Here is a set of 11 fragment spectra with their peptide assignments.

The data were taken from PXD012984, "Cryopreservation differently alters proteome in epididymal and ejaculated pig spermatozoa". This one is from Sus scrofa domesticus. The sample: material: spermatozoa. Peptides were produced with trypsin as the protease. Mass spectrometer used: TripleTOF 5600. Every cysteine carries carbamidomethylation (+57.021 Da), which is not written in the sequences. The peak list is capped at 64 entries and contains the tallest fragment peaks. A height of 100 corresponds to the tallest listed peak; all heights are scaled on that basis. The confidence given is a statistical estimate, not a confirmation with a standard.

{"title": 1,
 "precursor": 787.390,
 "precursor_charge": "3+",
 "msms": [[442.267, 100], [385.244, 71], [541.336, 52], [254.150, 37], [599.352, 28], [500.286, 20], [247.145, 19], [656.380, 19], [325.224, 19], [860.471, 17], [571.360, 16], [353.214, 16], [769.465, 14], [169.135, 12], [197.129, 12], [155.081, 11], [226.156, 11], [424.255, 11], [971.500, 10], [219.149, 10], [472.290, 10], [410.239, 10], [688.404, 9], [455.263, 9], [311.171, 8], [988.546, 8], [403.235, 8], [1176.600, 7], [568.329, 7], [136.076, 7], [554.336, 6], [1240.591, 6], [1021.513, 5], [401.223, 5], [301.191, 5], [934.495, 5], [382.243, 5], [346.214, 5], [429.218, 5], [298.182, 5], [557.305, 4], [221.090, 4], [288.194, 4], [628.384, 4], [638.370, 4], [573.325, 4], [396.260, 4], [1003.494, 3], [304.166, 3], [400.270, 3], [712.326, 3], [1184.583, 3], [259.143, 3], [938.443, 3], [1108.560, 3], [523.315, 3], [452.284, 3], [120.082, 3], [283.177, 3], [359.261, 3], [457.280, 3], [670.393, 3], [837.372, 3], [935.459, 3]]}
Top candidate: VLAHFPPGDSYGMQGSVEEVLK 90%
Formula: C106H162N26O33S
Share of listed intensity explained: 17%
Precursor neutral mass: 2359.148 Da
Peak annotations: y3 at 359.26, y8 at 860.47, y9 at 988.55, y11 at 1176.60, b5 at 568.33, b8^2 at 410.24, b9 at 934.50, b10 at 1021.51, b11 at 1184.58, y5-H2O at 599.35, y9-NH3 at 971.50, b8-H2O^2 at 401.22, b10-H2O at 1003.49, imm. F at 120.08, imm. Y at 136.08

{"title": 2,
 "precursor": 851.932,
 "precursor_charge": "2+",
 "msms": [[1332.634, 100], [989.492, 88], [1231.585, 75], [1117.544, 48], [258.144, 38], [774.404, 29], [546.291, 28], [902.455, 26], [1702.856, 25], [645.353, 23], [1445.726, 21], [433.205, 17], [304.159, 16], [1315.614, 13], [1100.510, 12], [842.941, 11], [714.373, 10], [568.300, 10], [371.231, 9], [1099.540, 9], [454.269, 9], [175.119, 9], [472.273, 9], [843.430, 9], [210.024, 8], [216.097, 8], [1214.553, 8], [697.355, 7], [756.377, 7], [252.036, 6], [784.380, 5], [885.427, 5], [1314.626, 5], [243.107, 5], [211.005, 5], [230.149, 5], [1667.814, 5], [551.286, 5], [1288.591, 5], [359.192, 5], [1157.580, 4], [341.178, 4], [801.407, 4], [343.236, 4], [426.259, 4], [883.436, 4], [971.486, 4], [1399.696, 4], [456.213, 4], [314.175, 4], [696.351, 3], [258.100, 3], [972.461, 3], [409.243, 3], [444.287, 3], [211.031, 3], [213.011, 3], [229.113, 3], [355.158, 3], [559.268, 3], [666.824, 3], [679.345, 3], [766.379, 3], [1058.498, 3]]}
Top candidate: SGLLTNQSQEVLEER 99%
Formula: C70H119N21O28
Share of listed intensity explained: 89%
From protein: Spermatosis associated 19 (SPATA19, A0A8D0IGJ5)
Position in protein: 84-98
Precursor neutral mass: 1701.849 Da
Peak annotations: y1 at 175.12, y2 at 304.16, y3 at 433.21, y4 at 546.29, y5 at 645.35, y6 at 774.40, y7 at 902.46, y8 at 989.49, y9 at 1117.54, y9^2 at 559.27, y10 at 1231.59, y11 at 1332.63, y11^2 at 666.82, y12 at 1445.73, b3 at 258.14, b4 at 371.23, b5 at 472.27, b7 at 714.37, b8 at 801.41, b10 at 1058.50, b11 at 1157.58, b13 at 1399.70, y6-H2O at 756.38, y7-NH3 at 885.43, y8-H2O at 971.49, y8-NH3 at 972.46, y9-H2O at 1099.54, y9-NH3 at 1100.51, y10-NH3 at 1214.55, y11-H2O at 1314.63, y11-NH3 at 1315.61, b5-H2O at 454.27, b6-H2O at 568.30, b7-NH3 at 697.36, b8-NH3 at 784.38, a3 at 230.15, a4 at 343.24, precursor-H2O^2 at 842.94, precursor-NH3^2 at 843.43, precursor at 1702.86, internal TN at 216.10, internal NQ at 243.11

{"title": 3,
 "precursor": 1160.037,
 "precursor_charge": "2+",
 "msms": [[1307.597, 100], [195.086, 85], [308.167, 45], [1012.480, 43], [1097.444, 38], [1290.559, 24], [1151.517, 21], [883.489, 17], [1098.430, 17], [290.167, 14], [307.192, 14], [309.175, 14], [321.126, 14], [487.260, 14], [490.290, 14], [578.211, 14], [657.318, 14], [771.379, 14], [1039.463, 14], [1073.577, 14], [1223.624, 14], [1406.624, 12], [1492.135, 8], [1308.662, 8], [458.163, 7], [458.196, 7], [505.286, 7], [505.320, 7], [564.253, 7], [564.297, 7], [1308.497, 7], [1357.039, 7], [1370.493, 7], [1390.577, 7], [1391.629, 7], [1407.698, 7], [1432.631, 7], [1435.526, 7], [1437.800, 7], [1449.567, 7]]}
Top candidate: GHILSGTSCVPLSQCGCTTQR 90%
Formula: C92H155N31O33S3
Share of listed intensity explained: 57%
Precursor neutral mass: 2318.059 Da
Peak annotations: y9 at 1097.44, y11 at 1307.60, y12 at 1406.62, b2 at 195.09, b3 at 308.17, b10 at 1012.48, y4-H2O at 487.26, y11-NH3 at 1290.56, b3-H2O at 290.17, precursor-NH3^2 at 1151.52

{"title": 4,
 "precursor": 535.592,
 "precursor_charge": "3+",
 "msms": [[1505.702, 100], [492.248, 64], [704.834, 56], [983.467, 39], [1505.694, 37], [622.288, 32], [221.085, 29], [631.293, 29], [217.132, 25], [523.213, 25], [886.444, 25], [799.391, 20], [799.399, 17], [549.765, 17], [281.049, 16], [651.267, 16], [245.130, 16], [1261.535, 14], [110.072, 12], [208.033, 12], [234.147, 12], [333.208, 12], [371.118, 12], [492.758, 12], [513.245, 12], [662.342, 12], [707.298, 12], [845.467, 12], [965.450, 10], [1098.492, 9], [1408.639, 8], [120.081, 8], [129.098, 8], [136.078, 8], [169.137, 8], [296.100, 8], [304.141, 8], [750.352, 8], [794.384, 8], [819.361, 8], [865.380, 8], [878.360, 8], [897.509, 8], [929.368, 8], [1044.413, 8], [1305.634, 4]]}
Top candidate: VPFYDPSHAEEVSK 99%
Formula: C73H105N17O24
Share of listed intensity explained: 52%
Precursor neutral mass: 1603.754 Da
Peak annotations: y2 at 234.15, y3 at 333.21, y6 at 662.34, y7 at 799.39, y8 at 886.44, y9 at 983.47, y9^2 at 492.25, y10 at 1098.49, y10^2 at 549.77, y11^2 at 631.29, y12 at 1408.64, y12^2 at 704.83, y13 at 1505.69, b5 at 622.29, y9-H2O at 965.45, a2 at 169.14, internal PF at 245.13, imm. H at 110.07, imm. F at 120.08, imm. Y at 136.08

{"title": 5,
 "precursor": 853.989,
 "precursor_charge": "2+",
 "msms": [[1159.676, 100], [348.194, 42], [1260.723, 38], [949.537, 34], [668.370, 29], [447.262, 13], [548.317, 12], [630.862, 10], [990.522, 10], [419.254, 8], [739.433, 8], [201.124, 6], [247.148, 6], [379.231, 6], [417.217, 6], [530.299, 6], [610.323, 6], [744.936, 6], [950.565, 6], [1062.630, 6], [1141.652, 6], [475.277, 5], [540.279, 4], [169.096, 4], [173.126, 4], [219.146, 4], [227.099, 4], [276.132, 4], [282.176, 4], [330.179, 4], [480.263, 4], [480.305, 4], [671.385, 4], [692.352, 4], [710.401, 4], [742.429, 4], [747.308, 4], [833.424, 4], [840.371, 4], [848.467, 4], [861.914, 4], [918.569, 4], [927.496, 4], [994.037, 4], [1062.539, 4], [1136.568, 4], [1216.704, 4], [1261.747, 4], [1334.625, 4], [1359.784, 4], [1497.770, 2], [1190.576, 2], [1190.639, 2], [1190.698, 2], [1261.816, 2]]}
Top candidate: SIFVTPLPALPEPTPK 90%
Formula: C82H131N17O22
Share of listed intensity explained: 68%
Precursor neutral mass: 1705.963 Da
Peak annotations: y6 at 668.37, y9 at 949.54, y9^2 at 475.28, y10 at 1062.63, y11 at 1159.68, y12 at 1260.72, y12^2 at 630.86, y13 at 1359.78, b2 at 201.12, b3 at 348.19, b4 at 447.26, b5 at 548.32, y11-H2O at 1141.65, y13-H2O^2 at 671.39, y14-H2O^2 at 744.94, b3-H2O at 330.18, b5-H2O at 530.30, a2 at 173.13, internal PA at 169.10

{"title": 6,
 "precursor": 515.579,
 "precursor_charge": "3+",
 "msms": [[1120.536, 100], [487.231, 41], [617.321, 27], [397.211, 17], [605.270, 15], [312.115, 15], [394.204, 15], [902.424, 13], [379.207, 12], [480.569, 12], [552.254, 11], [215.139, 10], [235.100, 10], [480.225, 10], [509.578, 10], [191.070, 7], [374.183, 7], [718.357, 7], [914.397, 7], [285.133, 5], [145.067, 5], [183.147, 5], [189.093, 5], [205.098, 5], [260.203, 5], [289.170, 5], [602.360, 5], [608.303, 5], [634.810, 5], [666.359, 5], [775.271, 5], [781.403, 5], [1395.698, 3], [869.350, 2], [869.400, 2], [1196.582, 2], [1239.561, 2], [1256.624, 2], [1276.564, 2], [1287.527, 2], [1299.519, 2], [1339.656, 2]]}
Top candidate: (pyro)-QAEIFADRDHFGR 99%
Formula: C68H97N21O21
Share of listed intensity explained: 59%
From protein: Methylcrotonoyl-CoA carboxylase beta chain, mitochondrial (MCCC2, A0A0B8S051)
Position in protein: 181-193
Precursor neutral mass: 1543.715 Da
Peak annotations: y3 at 379.21, y6^2 at 394.20, y7 at 902.42, y8^2 at 487.23, y9 at 1120.54, y10^2 at 617.32, b3 at 312.12, y9-NH3^2 at 552.25, y10-H2O^2 at 608.30, precursor-H2O^3 at 509.58, internal FG at 205.10, internal HF at 285.13

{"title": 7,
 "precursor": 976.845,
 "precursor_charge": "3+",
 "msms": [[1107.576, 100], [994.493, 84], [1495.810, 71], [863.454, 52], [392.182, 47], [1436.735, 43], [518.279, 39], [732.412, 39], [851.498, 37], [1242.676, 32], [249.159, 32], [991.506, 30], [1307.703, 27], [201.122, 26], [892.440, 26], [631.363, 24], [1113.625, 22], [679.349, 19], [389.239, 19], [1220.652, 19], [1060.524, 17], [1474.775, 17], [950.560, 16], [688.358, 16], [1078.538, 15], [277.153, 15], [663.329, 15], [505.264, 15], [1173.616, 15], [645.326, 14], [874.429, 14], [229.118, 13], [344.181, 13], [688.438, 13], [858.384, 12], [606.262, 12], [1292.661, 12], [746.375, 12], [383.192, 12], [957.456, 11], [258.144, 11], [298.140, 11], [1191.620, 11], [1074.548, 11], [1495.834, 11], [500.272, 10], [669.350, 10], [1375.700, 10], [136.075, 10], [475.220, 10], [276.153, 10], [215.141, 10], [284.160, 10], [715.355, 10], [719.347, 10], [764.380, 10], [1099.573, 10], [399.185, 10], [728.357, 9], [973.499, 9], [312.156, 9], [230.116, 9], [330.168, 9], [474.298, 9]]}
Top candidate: YLDLGTTQVSLTTVESILMMTLELEK 99%
Formula: C129H218N28O44S2
Share of listed intensity explained: 70%
Precursor neutral mass: 2927.513 Da
Peak annotations: y2 at 276.15, y3 at 389.24, y4 at 518.28, y5 at 631.36, y6 at 732.41, y7 at 863.45, y8 at 994.49, y9 at 1107.58, y10 at 1220.65, y11 at 1307.70, y12 at 1436.74, b2 at 277.15, b3 at 392.18, b4 at 505.26, b6 at 663.33, b7 at 764.38, b8 at 892.44, b9 at 991.51, b10 at 1078.54, b11 at 1191.62, b12 at 1292.66, y2-H2O at 258.14, y4-H2O at 500.27, y19-NH3^2 at 1074.55, b6-H2O at 645.33, b7-H2O at 746.38, b8-H2O at 874.43, b9-H2O at 973.50, b10-H2O at 1060.52, b11-H2O at 1173.62, b13-H2O at 1375.70, b14-H2O at 1474.78, a2 at 249.16, internal SL at 201.12, internal LD at 229.12, internal TVE-H2O at 312.16, internal TVE at 330.17, internal TLE at 344.18, internal MTLE at 475.22, imm. Y at 136.08

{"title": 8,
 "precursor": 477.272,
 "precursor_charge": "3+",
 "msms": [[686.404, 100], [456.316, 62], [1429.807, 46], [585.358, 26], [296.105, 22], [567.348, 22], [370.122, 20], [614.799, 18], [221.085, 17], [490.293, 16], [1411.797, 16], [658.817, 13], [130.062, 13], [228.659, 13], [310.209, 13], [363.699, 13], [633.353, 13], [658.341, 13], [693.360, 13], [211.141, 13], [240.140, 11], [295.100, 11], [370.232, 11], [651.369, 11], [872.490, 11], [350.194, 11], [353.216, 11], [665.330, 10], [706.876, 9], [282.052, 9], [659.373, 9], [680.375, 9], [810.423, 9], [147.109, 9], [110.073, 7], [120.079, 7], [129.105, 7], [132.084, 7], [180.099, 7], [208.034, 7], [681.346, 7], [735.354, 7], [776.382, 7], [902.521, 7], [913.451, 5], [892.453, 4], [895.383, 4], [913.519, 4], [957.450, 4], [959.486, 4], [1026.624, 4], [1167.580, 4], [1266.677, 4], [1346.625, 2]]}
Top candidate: QKITSWTEPIVK 90%
Formula: C66H108N16O19
Share of listed intensity explained: 51%
Precursor neutral mass: 1428.794 Da
Peak annotations: y4 at 456.32, y4^2 at 228.66, y5 at 585.36, y6 at 686.40, y7 at 872.49, y11^2 at 651.37, y5-H2O at 567.35, b2-H2O^2 at 120.08, b3-NH3 at 353.22, b6-H2O^2 at 363.70, b8-NH3 at 957.45, b10-NH3 at 1167.58, b11-NH3 at 1266.68, b11-H2O^2 at 633.35, precursor at 1429.81, internal PI at 211.14, internal PIV at 310.21

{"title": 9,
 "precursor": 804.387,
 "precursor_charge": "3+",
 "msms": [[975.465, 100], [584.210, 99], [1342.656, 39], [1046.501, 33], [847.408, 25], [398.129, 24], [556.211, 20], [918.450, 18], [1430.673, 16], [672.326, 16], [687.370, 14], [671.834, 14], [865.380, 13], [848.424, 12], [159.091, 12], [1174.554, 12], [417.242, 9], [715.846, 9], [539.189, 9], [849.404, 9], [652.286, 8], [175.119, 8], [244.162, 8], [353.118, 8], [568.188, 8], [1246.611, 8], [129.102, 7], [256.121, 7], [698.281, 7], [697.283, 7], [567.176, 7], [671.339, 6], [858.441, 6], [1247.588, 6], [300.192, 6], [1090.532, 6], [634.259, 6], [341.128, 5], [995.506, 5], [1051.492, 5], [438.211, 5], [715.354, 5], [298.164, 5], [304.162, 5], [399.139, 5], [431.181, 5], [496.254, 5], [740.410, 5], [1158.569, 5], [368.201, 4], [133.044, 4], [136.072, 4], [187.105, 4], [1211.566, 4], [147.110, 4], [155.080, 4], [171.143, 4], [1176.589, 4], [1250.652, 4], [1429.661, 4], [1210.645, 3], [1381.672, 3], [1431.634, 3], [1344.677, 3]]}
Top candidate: (pyro)-QDGNWISVVSPAQAGACGNVLER 99%
Formula: C102H159N31O35S
Share of listed intensity explained: 68%
Precursor neutral mass: 2410.139 Da
Peak annotations: y1 at 175.12, y2 at 304.16, y3 at 417.24, y6 at 687.37, y7 at 847.41, y8 at 918.45, y9 at 975.47, y10 at 1046.50, y11 at 1174.55, y13 at 1342.66, y13^2 at 671.83, y14 at 1429.66, y14^2 at 715.35, b4 at 398.13, b5 at 584.21, b6 at 697.28, y17-NH3^2 at 849.40, b5-NH3 at 567.18, b8-H2O at 865.38, b10-H2O at 1051.49, a5 at 556.21, internal ISV at 300.19, internal PAQAGA at 496.25, imm. C(cam) at 133.04, imm. W at 159.09

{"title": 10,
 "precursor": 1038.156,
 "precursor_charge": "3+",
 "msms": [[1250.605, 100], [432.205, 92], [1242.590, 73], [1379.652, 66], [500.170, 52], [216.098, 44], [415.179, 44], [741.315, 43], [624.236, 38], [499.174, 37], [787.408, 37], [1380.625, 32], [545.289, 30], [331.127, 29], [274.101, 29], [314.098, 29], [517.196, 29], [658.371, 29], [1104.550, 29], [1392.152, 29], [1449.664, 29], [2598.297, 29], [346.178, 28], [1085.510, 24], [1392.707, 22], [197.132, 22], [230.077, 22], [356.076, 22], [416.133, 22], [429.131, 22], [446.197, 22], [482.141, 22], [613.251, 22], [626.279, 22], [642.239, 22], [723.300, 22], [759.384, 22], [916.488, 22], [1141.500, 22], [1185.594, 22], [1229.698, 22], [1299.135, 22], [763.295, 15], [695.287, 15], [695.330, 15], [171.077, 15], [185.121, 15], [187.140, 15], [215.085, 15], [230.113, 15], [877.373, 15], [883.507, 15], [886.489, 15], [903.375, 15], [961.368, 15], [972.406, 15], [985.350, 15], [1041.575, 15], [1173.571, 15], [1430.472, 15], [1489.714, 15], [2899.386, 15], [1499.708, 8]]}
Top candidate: TNDDAIDFDYTVLLHEFSTQEIIPCR 90%
Formula: C137H206N34O47S
Share of listed intensity explained: 39%
Precursor neutral mass: 3111.446 Da
Peak annotations: y3 at 432.21, y4 at 545.29, y5 at 658.37, y6 at 787.41, y10 at 1250.61, y11 at 1379.65, b2 at 216.10, b3 at 331.13, b5 at 517.20, y3-NH3 at 415.18, y12-NH3 at 1499.71, b3-NH3 at 314.10, b4-NH3 at 429.13, b5-H2O at 499.17, b5-NH3 at 500.17, b6-NH3 at 613.25

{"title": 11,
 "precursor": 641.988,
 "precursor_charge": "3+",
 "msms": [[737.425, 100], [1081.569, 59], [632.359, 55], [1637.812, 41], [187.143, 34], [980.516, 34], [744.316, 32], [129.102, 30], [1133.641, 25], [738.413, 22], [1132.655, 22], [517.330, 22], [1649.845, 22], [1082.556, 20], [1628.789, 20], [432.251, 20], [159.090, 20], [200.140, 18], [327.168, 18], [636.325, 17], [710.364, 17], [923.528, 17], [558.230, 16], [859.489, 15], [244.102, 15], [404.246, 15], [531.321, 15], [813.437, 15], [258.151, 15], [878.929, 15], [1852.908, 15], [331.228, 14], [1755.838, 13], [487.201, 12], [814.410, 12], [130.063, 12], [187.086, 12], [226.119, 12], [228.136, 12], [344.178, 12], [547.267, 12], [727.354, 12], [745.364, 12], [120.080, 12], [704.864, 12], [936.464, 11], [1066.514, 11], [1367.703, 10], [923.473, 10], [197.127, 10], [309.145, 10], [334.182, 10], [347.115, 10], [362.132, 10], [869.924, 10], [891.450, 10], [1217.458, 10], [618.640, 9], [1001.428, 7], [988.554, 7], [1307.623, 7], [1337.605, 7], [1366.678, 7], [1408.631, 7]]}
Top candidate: APQTCWVTGWGYLKEK 99%
Formula: C89H130N22O24S
Share of listed intensity explained: 34%
Precursor neutral mass: 1922.942 Da
Peak annotations: y3 at 404.25, y4 at 517.33, y6 at 737.43, y8 at 980.52, y9 at 1081.57, y13^2 at 814.41, y14 at 1755.84, y15 at 1852.91, b5 at 558.23, b6 at 744.32, y1-H2O at 129.10, y14-NH3^2 at 869.92, internal PQT at 327.17, imm. W at 159.09